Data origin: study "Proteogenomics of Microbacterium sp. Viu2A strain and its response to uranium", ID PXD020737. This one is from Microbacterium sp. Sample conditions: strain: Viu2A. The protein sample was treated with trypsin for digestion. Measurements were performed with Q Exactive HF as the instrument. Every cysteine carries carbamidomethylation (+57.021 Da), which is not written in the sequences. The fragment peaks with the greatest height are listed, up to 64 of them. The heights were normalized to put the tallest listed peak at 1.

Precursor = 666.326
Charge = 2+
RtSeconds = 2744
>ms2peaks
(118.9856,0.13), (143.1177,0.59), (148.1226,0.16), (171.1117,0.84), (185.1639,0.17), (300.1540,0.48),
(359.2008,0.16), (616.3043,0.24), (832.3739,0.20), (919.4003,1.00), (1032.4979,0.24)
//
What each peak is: 143.1177 (a2), 171.1117 (b2), 300.1540 (b3), 359.2008 (y3), 616.3043 (y6), 832.3739 (y8), 919.4003 (y9), 1032.4979 (y10)
Putative IDs:
  GLEISSEAADSPR	99%
Calculated mass: 1330.6365 Da
Cleavages seen: 6 of 12
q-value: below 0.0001
Protein: Aspartate carbamoyltransferase catalytic subunit (NMQ05_08820, A0ACD4BAG2)
Position in protein: 275-287
Residues whose order the peaks leave open: G1-L2, S6-E7, A8-D10, S11-R13